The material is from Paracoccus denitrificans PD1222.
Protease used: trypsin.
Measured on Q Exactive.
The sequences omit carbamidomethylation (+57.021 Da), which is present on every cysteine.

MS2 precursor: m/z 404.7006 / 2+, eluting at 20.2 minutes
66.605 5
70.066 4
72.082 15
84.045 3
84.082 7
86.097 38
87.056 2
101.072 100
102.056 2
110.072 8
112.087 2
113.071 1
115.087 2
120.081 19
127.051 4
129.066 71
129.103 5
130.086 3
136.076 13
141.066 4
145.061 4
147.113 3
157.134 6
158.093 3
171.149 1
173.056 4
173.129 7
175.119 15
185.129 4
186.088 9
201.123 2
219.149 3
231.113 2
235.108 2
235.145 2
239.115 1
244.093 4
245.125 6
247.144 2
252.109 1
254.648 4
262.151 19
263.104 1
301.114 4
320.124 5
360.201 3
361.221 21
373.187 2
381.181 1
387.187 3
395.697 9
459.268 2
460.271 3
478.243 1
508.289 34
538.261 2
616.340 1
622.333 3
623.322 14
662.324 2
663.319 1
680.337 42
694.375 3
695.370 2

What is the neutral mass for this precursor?
807.387 Da. Working: subtract the proton mass 1.00728 from the m/z, then multiply by 2.

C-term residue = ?
R (arginine).

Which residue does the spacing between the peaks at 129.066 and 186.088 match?
The difference is 57.022, which corresponds to glycine (G), residue mass 57.021.

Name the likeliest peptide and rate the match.
* GAGDFVSR, 0.99

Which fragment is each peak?
175.12 (y1 +R), 262.15 (y2 +S), 361.22 (y3 +V), 508.29 (y4 +F), 254.65 (y4^2), 623.32 (y5 +D), 680.34 (y6 +G), 129.07 (b2 +GA), 186.09 (b3 +G), 301.11 (b4 +D), 245.13 (y2-NH3), 662.32 (y6-H2O), 101.07 (a2), 158.09 (a3), 395.70 (precursor-H2O^2), 145.06 (int(GD-CO)), 173.06 (int(GD)), 219.15 (int(FV-CO)), 235.11 (int(DF-CO)), 244.09 (int(AGD)), 247.14 (int(FV)), 263.10 (int(DF)), 320.12 (int(GDF)), 72.08 (V immonium), 112.09 (R-NH3 immonium), 120.08 (F immonium)

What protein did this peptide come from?
Inositol-1-monophosphatase (Pden_0707, A1AZX5), residues 36 to 43.

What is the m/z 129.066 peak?
That's b2 at m/z 129.066, in other words the first 2 residues (GA), charge 1+.

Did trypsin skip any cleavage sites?
No, none.

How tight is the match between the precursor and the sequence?
The calculated m/z equals 404.7010; accordingly, the error equals -1.1 ppm.